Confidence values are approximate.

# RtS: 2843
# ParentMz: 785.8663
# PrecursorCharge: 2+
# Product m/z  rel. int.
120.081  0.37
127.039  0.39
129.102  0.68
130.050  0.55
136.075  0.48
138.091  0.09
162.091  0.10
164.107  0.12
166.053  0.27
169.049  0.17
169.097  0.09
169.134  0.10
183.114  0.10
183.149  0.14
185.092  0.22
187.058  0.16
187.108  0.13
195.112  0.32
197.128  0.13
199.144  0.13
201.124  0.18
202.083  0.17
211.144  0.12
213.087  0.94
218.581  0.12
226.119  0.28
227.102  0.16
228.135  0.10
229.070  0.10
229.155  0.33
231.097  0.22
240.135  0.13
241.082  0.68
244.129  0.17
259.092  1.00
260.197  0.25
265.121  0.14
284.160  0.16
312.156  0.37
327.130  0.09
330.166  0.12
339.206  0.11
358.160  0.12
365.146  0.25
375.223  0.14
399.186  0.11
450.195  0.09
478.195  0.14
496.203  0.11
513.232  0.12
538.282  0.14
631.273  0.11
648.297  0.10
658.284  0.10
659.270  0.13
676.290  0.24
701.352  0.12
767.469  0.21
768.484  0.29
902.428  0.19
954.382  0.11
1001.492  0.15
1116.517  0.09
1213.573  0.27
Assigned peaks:
- y2 +KL, 260.197
- y3 +D, 375.223
- y4 +Y, 538.282
- y5 +Y, 701.352
- y7 +SN, 902.428
- y8 +V, 1001.492
- y9 +D, 1116.517
- y10 +P, 1213.573
- b1 +(fo)-T, 130.050
- b2 +E, 259.092
- b3 +V, 358.160
- b2-H2O, 241.082
- a2, 231.097
- a3, 330.166
- int VPD, 312.156
- int SNY, 365.146
- int PDVS, 399.186
- int PDVSN, 513.232
- int PDVSNY, 676.290
- immonium Y, 136.075
Possible peptides:
  (fo)-TEVPDVSNYYDKL	85%
Mods: formylation on the N-terminus
Calculated monoisotopic mass: 1569.7199 Da
Bond coverage: 10 of 12
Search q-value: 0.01
Stretches of unproven order: S7-N8, K12-L13

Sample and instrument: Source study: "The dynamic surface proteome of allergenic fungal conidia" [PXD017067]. Recorded for this sample: organism: Alternaria alternata; material: resting conidia. Digestion was done with trypsin. MS used: Q Exactive.